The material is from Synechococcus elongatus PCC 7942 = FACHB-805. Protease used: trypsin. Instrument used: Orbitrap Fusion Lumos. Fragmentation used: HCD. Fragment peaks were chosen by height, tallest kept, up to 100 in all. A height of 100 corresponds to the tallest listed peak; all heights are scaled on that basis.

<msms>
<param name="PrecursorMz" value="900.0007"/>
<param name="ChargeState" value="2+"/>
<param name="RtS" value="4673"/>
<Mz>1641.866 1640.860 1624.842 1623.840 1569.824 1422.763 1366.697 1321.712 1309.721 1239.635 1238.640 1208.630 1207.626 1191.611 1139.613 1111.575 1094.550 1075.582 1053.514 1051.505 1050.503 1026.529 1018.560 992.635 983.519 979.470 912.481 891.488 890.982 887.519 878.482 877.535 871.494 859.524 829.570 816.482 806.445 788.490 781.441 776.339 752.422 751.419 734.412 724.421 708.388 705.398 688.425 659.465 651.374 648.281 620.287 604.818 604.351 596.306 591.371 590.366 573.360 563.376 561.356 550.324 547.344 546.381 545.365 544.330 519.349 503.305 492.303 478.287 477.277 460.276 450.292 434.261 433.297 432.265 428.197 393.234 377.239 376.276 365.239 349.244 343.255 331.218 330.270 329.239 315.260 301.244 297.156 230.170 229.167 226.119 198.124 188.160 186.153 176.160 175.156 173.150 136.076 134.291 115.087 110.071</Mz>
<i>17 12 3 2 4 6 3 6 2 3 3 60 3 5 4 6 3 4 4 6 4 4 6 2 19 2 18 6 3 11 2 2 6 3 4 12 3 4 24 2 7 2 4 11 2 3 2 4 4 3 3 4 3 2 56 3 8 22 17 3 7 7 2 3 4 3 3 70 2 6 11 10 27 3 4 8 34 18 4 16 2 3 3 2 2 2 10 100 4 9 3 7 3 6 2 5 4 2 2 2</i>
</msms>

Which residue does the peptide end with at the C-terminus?
Lysine, symbol K.

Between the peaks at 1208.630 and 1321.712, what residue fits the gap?
Peak-to-peak difference 113.082; matches leucine or isoleucine (L/I), residue mass 113.084.

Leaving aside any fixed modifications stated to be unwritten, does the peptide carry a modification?
Yes, this peptide carries a TMT 6/10/11-plex tag on the N-terminus and a TMT 6/10/11-plex tag on K12.

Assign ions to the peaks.
y1 at 376.28, y2 at 433.30, y3 at 561.36, y4 at 724.42, y5 at 781.44, y6 at 912.48, y7 at 983.52, y8 at 1111.58, y9 at 1208.63, y9^2 at 604.82, y10 at 1321.71, y11 at 1422.76, b1 at 377.24, b2 at 478.29, b3 at 591.37, b4 at 688.43, b5 at 816.48, b6 at 887.52, b7 at 1018.56, b8 at 1075.58, b9 at 1238.64, b10 at 1366.70, y3-17 at 544.33, y8-17 at 1094.55, y9-17 at 1191.61, y9-17^2 at 596.31, b2-18 at 460.28, b3-18 at 573.36, a1 at 349.24, a2 at 450.29, a3 at 563.38, a5 at 788.49, a6 at 859.52, precursor-17^2 at 891.49, int. PQ-28 at 198.12, int. PQ at 226.12, int. PQA at 297.16, int. PQAM at 428.20, int. PQAMGY at 648.28, Imm-Y at 136.08, tag ion at 230.17, b9+i at 1239.64

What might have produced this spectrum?
(+229.16)-FTLPQAMGYQGK(+229.16)
Confidence: secure, 99%

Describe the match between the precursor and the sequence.
The m/z should be 899.9999 in theory, so the error is +0.8 ppm.